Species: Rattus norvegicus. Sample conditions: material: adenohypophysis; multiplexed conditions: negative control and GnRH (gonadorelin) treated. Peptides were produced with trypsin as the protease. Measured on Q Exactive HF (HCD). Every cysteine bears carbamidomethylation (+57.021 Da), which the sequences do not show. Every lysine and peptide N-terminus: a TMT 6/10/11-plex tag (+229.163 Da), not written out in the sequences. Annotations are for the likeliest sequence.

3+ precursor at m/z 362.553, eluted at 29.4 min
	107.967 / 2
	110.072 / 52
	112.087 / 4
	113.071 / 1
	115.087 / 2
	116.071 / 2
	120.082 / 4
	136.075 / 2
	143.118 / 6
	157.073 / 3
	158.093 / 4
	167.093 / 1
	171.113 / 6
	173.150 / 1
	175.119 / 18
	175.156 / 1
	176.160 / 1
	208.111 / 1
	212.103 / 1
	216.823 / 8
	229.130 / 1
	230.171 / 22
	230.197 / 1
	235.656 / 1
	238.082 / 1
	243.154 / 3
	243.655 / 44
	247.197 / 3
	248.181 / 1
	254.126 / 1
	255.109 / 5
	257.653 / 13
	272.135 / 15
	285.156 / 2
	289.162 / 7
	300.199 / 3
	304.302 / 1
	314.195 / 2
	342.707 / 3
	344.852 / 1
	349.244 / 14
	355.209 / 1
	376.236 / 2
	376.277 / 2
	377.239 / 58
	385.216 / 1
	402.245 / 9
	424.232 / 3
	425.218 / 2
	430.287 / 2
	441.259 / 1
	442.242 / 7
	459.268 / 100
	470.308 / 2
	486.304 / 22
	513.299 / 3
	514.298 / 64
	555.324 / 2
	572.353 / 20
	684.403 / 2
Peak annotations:
175.119,y1 +R
289.162,y2 +N
402.245,y3 +I
459.268,y4 +G
572.353,y5 +I
355.209,y6^2 +H
377.239,b1 +F
514.298,b2 +H
257.653,b2^2
314.195,b3^2 +I
684.403,b4 +G
342.707,b4^2
158.093,y1-NH3
272.135,y2-NH3
385.216,y3-NH3
441.259,y4-H2O
442.242,y4-NH3
555.324,y5-NH3
349.244,a1
486.304,a2
143.118,internal IG-CO
171.113,internal IG
285.156,internal GIN
110.072,immonium H
112.087,immonium R-NH3
120.082,immonium F
230.171,cleaved tag
Peptide matches:
1. FHIGINR [99%]
Mods: only the fixed ones
Elemental formula: C47[13C]4H81N14[15N]O11
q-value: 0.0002
Observed mass: 1084.637 Da
Residues whose order the peaks leave open: none